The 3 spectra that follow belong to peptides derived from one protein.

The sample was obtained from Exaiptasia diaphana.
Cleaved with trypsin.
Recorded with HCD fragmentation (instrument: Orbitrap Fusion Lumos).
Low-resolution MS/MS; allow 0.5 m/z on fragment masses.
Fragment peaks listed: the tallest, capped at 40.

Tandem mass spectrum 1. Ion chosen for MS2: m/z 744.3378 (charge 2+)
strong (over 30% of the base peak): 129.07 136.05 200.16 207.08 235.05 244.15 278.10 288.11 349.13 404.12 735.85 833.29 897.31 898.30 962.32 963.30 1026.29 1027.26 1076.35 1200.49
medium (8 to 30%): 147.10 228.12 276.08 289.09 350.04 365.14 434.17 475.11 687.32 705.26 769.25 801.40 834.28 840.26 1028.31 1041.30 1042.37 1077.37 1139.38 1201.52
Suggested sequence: AYNIEGAFM(+15.99)AC(+57.02)PK, probability 99%
Marked peaks: y1 (147.10); y2 (244.15); y3 (404.12); y4 (475.11); y6 (769.25); y7 (840.26); y8 (897.31); y9 (1026.29); y10 (1139.38); b2 (235.05); b3 (349.13); y1-H2O (129.07); a2 (207.08); a4 (434.17); Y immonium (136.05); b3 isotope (350.04); y8 isotope (898.30); y9 isotope (1027.26)

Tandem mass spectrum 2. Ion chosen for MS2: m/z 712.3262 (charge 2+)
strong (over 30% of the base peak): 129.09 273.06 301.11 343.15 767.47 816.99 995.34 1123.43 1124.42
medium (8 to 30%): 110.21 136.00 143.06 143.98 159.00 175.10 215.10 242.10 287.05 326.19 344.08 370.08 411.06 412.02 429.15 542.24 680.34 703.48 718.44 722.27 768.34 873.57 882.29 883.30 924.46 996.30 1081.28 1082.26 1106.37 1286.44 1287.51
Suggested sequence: HYQLC(+57.02)YTDPAR, probability 99%
Marked peaks: y1 (175.10); y3 (343.15); y6 (722.27); y7 (882.29); y8 (995.34); y9 (1123.43); y10 (1286.44); b2 (301.11); b3 (429.15); b4 (542.24); b8 (1081.28); y3-NH3 (326.19); y9-NH3 (1106.37); b3-H2O (411.06); a2 (273.06); p-H2O^2+ (703.48); Y immonium (136.00); y7 isotope (883.30); y8 isotope (996.30); b8 isotope (1082.26); y9 isotope (1124.42); y10 isotope (1287.51)

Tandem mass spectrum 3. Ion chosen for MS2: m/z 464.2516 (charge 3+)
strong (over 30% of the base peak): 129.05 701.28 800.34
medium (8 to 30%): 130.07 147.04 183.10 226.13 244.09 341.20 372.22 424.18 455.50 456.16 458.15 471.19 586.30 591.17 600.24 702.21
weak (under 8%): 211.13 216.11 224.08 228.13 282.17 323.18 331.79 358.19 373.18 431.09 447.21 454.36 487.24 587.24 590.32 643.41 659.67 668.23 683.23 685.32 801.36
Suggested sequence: SKTNC(+57.02)VDTIPKK, probability 95%
Marked peaks: y1 (147.04); y3 (372.22); y5 (586.30); y6 (701.28); y7 (800.34); b4 (431.09); b5 (591.17); y1-H2O (129.05); y11-H2O^2+ (643.41); p-H2O^3+ (458.15); y3 isotope (373.18); y6 isotope (702.21); y7 isotope (801.36)

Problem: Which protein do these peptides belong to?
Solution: Uncharacterized protein (A0A913WSA1).

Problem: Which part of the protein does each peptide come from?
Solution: SKTNCVDTIPKK (28-39), HYQLCYTDPAR (46-56), AYNIEGAFMACPK (95-107).

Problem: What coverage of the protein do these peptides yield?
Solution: 32% of the protein: 36 of 114 residues.